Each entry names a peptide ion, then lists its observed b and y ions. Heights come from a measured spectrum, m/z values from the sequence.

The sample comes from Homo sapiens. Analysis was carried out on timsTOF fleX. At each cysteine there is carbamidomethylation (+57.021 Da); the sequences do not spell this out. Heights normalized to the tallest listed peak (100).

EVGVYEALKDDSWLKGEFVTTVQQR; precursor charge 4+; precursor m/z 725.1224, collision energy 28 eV
(229.118, 92) [b2]
(366.704, 64) [y6(2+)]
(431.236, 41) [y3]
(530.305, 35) [y4]
(631.352, 67) [y5]
(732.400, 82) [y6]
(796.433, 100) [y13(2+)]
(803.393, 65) [b14(2+)]
(1134.065, 34) [b20(2+)]
(1306.616, 67) [b12]

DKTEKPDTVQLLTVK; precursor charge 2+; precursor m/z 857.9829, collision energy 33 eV
(244.129, 100) [b2]
(347.229, 71) [y3]
(602.314, 62) [b5]
(1113.651, 26) [y10]
(1142.569, 48) [b10]
(1241.746, 26) [y11]

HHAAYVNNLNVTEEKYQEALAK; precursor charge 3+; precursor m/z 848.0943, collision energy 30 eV
(275.125, 33) [b2]
(346.162, 54) [b3]
(417.199, 40) [b4]
(454.212, 35) [b8(2+)]
(510.754, 67) [b9(2+)]
(540.290, 43) [y9(2+)]
(567.776, 57) [b10(2+)]
(580.263, 43) [b5]
(604.812, 40) [y10(2+)]
(617.310, 47) [b11(2+)]
(655.335, 41) [y11(2+)]
(659.372, 35) [y6]
(667.834, 27) [b12(2+)]
(679.331, 28) [b6]
(704.870, 75) [y12(2+)]
(761.891, 28) [y13(2+)]
(793.374, 18) [b7]
(818.433, 27) [y14(2+)]
(822.436, 30) [y7]
(860.924, 100) [b15(2+)]
(875.455, 31) [y15(2+)]
(907.417, 22) [b8]
(932.476, 6) [y16(2+)]
(950.531, 26) [y8]
(982.010, 46) [y17(2+)]
(1006.485, 22) [b17(2+)]
(1020.501, 16) [b9]
(1063.542, 23) [y18(2+)]
(1079.573, 12) [y9]
(1099.060, 25) [y19(2+)]
(1106.525, 16) [b19(2+)]
(1134.544, 20) [b10]
(1134.579, 71) [y20(2+)]
(1163.067, 50) [b20(2+)]
(1198.585, 47) [b21(2+)]
(1203.108, 31) [y21(2+)]
(1208.616, 22) [y10]
(1233.612, 31) [b11]
(1309.663, 29) [y11]
(1408.732, 12) [y12]
(1463.703, 15) [b13]

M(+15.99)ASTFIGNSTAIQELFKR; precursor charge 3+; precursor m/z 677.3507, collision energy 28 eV
(407.159, 42) [b4]
(667.312, 85) [b6]
(682.370, 100) [y12(2+)]
(738.912, 55) [y13(2+)]
(812.446, 40) [y14(2+)]
(820.468, 37) [y6]
(862.970, 38) [y15(2+)]
(906.486, 71) [y16(2+)]
(942.005, 50) [y17(2+)]
(1004.589, 53) [y8]
(1097.493, 54) [b11]

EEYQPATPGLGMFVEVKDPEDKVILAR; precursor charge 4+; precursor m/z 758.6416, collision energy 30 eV
(359.240, 20) [y3]
(407.761, 97) [y7(2+)]
(422.156, 50) [b3]
(520.809, 100) [y9(2+)]
(550.214, 58) [b4]
(571.393, 23) [y5]
(647.267, 33) [b5]
(699.488, 33) [y6]
(718.304, 29) [b6]
(805.959, 40) [y14(2+)]
(819.352, 34) [b7]
(879.493, 30) [y15(2+)]
(973.426, 36) [b9]
(973.524, 32) [y17(2+)]
(996.475, 24) [b18(2+)]
(1040.610, 34) [y9]
(1058.577, 47) [y19(2+)]
(1107.104, 34) [y20(2+)]
(1143.532, 25) [b11]
(1157.627, 26) [y21(2+)]

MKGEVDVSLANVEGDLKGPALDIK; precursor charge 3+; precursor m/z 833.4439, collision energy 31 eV
(545.275, 75) [b5]
(628.348, 61) [y12(2+)]
(656.398, 82) [y6]
(759.371, 46) [b7]
(841.514, 93) [y8]
(893.456, 100) [b17(2+)]
(977.528, 83) [y19(2+)]
(1120.067, 83) [b22(2+)]
(1120.094, 82) [y22(2+)]

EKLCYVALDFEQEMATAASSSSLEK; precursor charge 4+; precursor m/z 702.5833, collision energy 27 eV
(369.187, 71) [y7(2+)]
(389.239, 69) [y3]
(432.718, 76) [b7(2+)]
(476.271, 26) [y4]
(489.260, 28) [b8(2+)]
(490.748, 49) [y10(2+)]
(526.267, 36) [y11(2+)]
(531.260, 55) [b4]
(546.773, 74) [b9(2+)]
(563.304, 36) [y5]
(620.308, 62) [b10(2+)]
(650.336, 52) [y6]
(656.308, 50) [y13(2+)]
(684.829, 94) [b11(2+)]
(694.323, 38) [b5]
(720.338, 95) [y14(2+)]
(737.368, 100) [y7]
(793.391, 41) [b6]
(808.405, 54) [y8]
(813.379, 48) [b13(2+)]
(864.428, 71) [b7]
(878.900, 35) [b14(2+)]
(879.442, 38) [y9]
(964.942, 43) [b16(2+)]
(977.512, 42) [b8]
(980.490, 50) [y10]
(1000.461, 70) [b17(2+)]
(1007.967, 52) [y19(2+)]
(1051.527, 42) [y11]
(1092.539, 13) [b9]
(1182.567, 26) [y12]

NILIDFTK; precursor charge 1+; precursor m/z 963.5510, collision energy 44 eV
(228.134, 81) [b2]
(341.218, 94) [b3]
(569.329, 100) [b5]
(623.340, 55) [y5]
(716.398, 52) [b6]
(736.424, 69) [y6]
(817.445, 74) [b7]